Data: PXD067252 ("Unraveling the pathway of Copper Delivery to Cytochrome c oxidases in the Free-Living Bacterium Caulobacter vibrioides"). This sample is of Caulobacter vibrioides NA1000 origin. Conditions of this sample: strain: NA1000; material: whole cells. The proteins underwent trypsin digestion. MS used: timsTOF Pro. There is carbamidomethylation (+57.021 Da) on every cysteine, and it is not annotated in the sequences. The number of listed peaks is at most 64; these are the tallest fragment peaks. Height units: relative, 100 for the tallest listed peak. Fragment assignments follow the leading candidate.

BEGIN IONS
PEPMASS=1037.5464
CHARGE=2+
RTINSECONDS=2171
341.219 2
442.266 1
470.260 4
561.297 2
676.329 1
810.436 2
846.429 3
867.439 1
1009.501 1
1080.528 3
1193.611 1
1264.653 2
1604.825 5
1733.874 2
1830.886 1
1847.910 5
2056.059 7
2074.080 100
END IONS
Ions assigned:
561.30 → y5
676.33 → y6
846.43 → y8
1009.50 → y9
1080.53 → y10
1193.61 → y11
1264.65 → y12
1604.83 → y16
1733.87 → y17
867.44 → y17 2+
1847.91 → y18
341.22 → b3
470.26 → b4
810.44 → b8
1830.89 → y18-NH3
442.27 → a4
2074.08 → precursor
Plausible peptides:
* IINEPTAAALAYGLDKNDGK, 0.99
Formula: C91H148N24O31
Calculated monoisotopic mass: 2073.0742 Da
Mass error: +1.9 ppm
Explained intensity: 95%
Bond coverage: 10 of 19
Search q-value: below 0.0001
From protein: Chaperone protein DnaK (dnaK, P20442)
Protein's organism: Caulobacter vibrioides
Neutral mass: 2073.078 Da